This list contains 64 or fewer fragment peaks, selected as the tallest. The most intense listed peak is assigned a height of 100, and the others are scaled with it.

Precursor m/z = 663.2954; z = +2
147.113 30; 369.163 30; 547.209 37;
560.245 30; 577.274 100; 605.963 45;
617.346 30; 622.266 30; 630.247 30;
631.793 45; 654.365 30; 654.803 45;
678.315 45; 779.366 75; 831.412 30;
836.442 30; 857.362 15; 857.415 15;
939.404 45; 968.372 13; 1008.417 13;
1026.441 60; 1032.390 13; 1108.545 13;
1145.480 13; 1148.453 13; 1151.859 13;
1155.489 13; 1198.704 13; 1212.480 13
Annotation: y5 (577.274) | y6 (678.315) | y7 (779.366) | y8 (939.404) | y9 (1026.441) | y10 (1155.489) | y11 (1212.480) | b5 (547.209) | y5-NH3 (560.245) | y9-H2O (1008.417) | b6-H2O (630.247)
Candidates, best first:
1. LGESC(+57.02)TTPSMSR	0.99
Modified residues: carbamidomethylation on C5 | Molecular formula: C51H88N16O21S2 | Precursor error: +0.8 ppm | Matched intensity: 50% | Bonds covered: 7 of 11 | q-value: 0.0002 | Neutral mass: 1324.576 Da

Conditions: Conditions of this sample: organism: Schwanniomyces etchellsii; strain: CECT 11406; material: yeast cells. The digest was prepared with trypsin. The data come from TripleTOF 6600+.